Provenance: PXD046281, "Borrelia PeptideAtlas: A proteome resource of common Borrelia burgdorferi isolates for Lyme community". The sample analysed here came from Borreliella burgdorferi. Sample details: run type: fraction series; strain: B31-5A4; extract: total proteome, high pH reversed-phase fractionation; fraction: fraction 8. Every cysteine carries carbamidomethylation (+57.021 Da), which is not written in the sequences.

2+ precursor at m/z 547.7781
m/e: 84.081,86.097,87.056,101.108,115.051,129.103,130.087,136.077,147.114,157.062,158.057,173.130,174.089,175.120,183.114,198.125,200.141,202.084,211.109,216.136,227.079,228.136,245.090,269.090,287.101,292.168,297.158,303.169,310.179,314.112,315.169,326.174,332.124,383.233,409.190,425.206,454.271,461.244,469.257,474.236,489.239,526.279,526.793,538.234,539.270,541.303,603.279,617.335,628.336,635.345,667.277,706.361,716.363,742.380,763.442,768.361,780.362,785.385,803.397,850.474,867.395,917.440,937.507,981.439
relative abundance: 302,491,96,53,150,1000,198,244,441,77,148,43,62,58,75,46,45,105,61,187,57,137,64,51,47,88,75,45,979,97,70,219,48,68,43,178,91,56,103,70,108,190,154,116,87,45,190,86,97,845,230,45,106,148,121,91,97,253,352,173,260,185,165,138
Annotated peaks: immonium K-NH3 (84.08) | immonium L/I (86.10) | immonium K (101.11) | y1-H2O (129.10) | y1-NH3 (130.09) | immonium Y (136.08) | y1 (147.11) | int. SK-H2O (198.13) | int. SK (216.14) | y2-H2O (292.17) | int. SSK (303.17) | y2 (310.18) | int. PID (326.17) | y3 (425.21) | int. KPID (454.27) | y8++ (469.26) | int. PIDY (489.24) | y5-H2O (617.34) | y5 (635.35) | y6 (763.44) | y7 (850.47) | y8 (937.51)
Candidate: [Acetyl]-N[Deamidated]SSKPIDYK
Estimated confidence: 0.55
Lower-ranked matches: [Acetyl]-NSSKPIDYK via the M+1 peak, 0.35
Deamidation and a 13C precursor both add about 1 Da.